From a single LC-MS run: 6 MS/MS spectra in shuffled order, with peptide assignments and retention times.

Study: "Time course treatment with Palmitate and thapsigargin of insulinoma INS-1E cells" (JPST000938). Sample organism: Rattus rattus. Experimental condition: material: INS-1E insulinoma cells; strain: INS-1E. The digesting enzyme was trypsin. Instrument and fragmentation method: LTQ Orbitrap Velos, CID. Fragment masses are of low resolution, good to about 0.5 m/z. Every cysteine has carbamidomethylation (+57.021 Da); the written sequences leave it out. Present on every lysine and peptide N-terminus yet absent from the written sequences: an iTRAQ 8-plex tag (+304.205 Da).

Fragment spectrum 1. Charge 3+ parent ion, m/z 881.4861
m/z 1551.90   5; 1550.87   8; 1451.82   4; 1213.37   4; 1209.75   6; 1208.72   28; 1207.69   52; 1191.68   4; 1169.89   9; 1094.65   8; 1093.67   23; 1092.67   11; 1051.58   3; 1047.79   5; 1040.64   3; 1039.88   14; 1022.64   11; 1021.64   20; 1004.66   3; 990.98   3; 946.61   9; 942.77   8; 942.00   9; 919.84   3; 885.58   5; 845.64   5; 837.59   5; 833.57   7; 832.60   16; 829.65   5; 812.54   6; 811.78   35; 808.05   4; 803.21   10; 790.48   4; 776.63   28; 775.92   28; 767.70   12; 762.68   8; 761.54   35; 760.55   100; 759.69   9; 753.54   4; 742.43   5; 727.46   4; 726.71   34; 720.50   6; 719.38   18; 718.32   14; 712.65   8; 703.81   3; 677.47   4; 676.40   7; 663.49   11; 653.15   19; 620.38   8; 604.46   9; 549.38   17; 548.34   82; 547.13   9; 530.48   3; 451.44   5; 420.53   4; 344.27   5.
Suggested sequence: DSIVLNFNPFVAFNPDPK
Confidence: 0.99
Fragment assignments:
mz,ion
451.44,y1
530.48,y2-18
547.13,y7^2
548.34,y2
549.38,y2 M+1
604.46,b8^2
620.38,b3
653.15,b9^2
663.49,y3
718.32,y10^2
719.38,b4
720.50,b4 M+1
726.71,b10^2
742.43,y4-18
760.55,y4
761.54,y4 M+1
775.92,b11^2 or y11^2
811.78,b12^2
832.60,b5
833.57,b5 M+1
942.00,b14^2
946.61,b6
1004.66,y6-17
1021.64,y6
1022.64,y6 M+1
1092.67,y7
1093.67,b7
1094.65,b7 M+1
1191.68,y8
1207.69,b8
1208.72,b8 M+1
1451.82,b10
1550.87,b11
1551.90,b11 M+1
Eluted at 66.2 min

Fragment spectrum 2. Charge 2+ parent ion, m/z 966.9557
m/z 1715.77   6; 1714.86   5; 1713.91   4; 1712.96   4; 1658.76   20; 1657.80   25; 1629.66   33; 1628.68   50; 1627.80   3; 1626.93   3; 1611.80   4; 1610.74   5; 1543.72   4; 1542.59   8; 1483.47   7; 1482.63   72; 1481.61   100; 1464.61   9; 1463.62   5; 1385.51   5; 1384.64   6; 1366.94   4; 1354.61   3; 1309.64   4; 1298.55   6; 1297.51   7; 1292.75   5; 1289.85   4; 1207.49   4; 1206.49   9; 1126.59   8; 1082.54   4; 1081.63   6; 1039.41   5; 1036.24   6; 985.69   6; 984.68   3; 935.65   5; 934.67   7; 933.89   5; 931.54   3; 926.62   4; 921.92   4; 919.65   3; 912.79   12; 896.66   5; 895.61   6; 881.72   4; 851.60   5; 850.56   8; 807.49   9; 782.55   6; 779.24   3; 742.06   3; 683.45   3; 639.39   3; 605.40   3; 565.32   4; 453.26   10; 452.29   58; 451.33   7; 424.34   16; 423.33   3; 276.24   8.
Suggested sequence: FPSGNYPSCLDDTR
Confidence: 0.99
Fragment assignments:
mz,ion
276.24,y2
424.34,a1
452.29,b1
453.26,b1 M+1
779.24,y6
807.49,b5
1126.59,y9
1384.64,y12
1385.51,y12 M+1
1463.62,y13-18
1464.61,y13-17
1481.61,y13
1482.63,y13 M+1
1542.59,b11
1543.72,b11 M+1
1657.80,b12
1658.76,b12 M+1
Eluted at 45.4 min

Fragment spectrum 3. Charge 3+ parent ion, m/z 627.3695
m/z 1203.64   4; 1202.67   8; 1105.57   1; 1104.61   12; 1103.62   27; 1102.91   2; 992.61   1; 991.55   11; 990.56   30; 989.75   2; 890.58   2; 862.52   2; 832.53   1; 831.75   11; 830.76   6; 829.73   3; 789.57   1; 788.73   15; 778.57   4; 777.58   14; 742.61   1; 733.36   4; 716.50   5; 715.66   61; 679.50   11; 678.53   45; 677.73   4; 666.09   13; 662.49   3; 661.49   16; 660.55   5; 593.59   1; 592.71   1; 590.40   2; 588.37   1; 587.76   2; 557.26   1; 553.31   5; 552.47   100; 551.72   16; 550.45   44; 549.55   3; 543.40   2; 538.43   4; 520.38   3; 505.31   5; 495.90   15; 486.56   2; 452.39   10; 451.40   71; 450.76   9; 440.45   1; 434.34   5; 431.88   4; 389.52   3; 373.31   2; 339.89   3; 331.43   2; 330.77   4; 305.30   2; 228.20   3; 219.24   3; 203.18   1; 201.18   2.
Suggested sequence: EALDEQLVQVK
Confidence: 0.99
Fragment assignments:
mz,ion
339.89,y3^2
389.52,y4^2
431.88,b5^2
451.40,y1
452.39,y1 M+1
495.90,b6^2
505.31,b2
543.40,b7-18^2
550.45,y2
552.47,b7^2
660.55,y3-18
661.49,y3-17
662.49,y3-17 M+1
666.09,b9^2
678.53,y3
679.50,y3 M+1
715.66,b10^2
733.36,b4
777.58,y4
778.57,y4 M+1
862.52,b5
990.56,b6
991.55,b6 M+1
1103.62,b7
1104.61,b7 M+1
1202.67,b8
1203.64,b8 M+1
Eluted at 47.3 min

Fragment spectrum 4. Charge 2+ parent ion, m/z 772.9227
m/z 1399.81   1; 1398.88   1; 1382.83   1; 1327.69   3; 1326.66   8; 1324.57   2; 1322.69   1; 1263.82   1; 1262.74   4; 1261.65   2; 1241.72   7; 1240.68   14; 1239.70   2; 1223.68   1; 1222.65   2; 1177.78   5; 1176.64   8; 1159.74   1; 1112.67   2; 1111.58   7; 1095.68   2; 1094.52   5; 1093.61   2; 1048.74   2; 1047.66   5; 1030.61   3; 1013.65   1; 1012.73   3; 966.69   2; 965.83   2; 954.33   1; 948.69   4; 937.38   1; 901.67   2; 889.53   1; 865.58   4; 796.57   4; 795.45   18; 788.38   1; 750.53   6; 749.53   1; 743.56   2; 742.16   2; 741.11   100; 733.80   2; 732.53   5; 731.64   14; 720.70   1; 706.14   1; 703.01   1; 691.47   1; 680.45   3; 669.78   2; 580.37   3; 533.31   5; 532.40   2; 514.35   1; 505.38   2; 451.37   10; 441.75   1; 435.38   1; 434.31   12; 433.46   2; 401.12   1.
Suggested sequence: EVM(ox)DGLEK
Confidence: 0.99
Fragment assignments:
mz,ion
434.31,b1
435.38,b1 M+1
451.37,y1
533.31,b2
580.37,y2
680.45,b3
750.53,y4
795.45,b4
796.57,b4 M+1
865.58,y5
1012.73,y6
1013.65,y6 M+1
1093.61,y7-18
1094.52,b7
1095.68,b7 M+1
1111.58,y7
1112.67,y7 M+1
Eluted at 31.7 min

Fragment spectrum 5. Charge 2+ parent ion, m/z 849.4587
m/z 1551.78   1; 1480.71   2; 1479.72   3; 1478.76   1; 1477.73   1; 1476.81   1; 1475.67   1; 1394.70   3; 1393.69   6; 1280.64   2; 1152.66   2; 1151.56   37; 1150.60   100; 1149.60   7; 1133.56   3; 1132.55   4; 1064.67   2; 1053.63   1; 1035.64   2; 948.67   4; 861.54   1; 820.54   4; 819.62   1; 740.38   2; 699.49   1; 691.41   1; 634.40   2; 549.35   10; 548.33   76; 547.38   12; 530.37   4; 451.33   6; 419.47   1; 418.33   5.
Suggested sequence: LESGEQSDPK
Confidence: 0.99
Fragment assignments:
mz,ion
418.33,b1
419.47,b1 M+1
451.33,y1
547.38,b2
548.33,y2
549.35,y2 M+1
634.40,b3
691.41,b4
820.54,b5
948.67,b6
1035.64,b7
1132.55,b8-18
1150.60,b8
1280.64,y9
Eluted at 23.9 min

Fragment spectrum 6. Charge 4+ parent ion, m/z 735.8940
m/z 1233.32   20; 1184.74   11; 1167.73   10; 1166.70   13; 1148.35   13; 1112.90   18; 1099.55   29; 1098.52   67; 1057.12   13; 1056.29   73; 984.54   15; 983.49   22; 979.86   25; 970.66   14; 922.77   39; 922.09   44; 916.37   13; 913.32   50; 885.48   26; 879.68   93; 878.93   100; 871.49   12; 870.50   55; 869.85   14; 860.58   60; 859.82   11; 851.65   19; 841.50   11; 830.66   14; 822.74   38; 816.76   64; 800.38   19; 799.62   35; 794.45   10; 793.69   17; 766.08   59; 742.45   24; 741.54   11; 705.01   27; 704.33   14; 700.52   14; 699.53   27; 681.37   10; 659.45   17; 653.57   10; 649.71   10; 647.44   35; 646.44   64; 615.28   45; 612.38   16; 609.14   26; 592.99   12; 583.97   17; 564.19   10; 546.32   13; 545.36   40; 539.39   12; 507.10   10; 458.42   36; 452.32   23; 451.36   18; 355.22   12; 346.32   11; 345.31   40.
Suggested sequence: FCEELDPEKPADALATSLGLR
Confidence: 0.99
Fragment assignments:
mz,ion
345.31,y3
451.36,y9^2
452.32,b1
458.42,y4
545.36,y5
546.32,y5 M+1
592.99,y12^2
612.38,b2
615.28,y15^3
646.44,y6
647.44,y6 M+1
741.54,b3
830.66,y8
870.50,b4
871.49,b4 M+1
878.93,b9^2
922.09,y15^2
979.86,y16^2
983.49,b5
984.54,b5 M+1
1056.29,b13^2
1098.52,b6
1099.55,b6 M+1
1112.90,b14^2
1148.35,b15^2
1166.70,y12-18
1167.73,y12-18 M+1
1184.74,y12
1233.32,b17-18^2
Eluted at 60.6 min